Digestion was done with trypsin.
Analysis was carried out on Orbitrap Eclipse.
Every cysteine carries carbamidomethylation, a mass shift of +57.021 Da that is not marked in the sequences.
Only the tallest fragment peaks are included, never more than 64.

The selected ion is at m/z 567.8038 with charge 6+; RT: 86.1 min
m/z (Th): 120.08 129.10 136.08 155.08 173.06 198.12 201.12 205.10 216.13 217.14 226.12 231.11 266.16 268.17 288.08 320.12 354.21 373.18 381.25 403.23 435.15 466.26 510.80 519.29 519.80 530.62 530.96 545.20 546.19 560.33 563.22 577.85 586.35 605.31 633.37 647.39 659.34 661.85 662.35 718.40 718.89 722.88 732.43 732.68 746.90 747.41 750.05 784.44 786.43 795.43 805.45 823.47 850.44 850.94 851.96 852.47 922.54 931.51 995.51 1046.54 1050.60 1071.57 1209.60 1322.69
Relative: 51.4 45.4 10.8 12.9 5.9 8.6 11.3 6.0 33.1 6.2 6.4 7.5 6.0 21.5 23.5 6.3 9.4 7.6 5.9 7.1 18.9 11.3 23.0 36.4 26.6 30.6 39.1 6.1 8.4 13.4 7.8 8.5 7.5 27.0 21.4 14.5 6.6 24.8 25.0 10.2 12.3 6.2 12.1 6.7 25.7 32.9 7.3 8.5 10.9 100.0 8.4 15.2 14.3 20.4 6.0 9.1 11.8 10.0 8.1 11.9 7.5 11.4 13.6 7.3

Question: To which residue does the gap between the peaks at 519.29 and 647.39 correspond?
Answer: They sit 128.10 apart, and that matches lysine (K) (residue mass 128.09).

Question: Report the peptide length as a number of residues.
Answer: 30 amino acid residues.

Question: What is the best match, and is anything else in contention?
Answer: SKPQKPVTATVQFGDDLPGLLYDFHKPFQK (prob. 99%)

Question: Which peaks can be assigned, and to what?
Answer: 120.08 imm F, 129.10 y1-H2O, 136.08 imm Y, 155.08 PG internal, 173.06 GD internal, 198.12 b2-H2O, 201.12 VT internal, 205.10 FG internal, 216.13 b2, 226.12 PQ internal, 266.16 HK internal, 268.17 LPG internal, 288.08 GDD internal, 320.12 FGD internal, 354.21 KPQ internal, 381.25 LPGL internal, 435.15 FGDD internal, 466.26 y7^2, 510.80 b10-H2O^2, 519.29 y4, 519.80 b10^2, 530.62 y13^3, 530.96 y13^3 M+1, 560.33 b11-H2O^2, 605.31 y9^2, 633.37 b12^2, 647.39 y5, 659.34 PGLLYD internal, 661.85 y10^2, 662.35 y10^2 M+1, 718.40 y11^2, 718.89 y11^2 M+1, 746.90 y12^2, 747.41 y12^2 M+1, 784.44 y6, 786.43 y13-H2O^2, 795.43 y13^2, 850.44 b16^2, 850.94 b16^2 M+1, 851.96 y14^2, 931.51 y7, 995.51 y17^2, 1046.54 y8, 1209.60 y9, 1322.69 y10

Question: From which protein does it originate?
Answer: Rhoptry neck protein RON8 (RON8, S8F1T4), residues 694 to 723.

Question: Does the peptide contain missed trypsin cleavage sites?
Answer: The peptide contains none.

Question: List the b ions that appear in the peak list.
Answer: b2, b10, b12 and b16.

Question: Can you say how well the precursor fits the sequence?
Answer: The theoretical value, m/z 567.8043, yields a relative error of -0.8 ppm.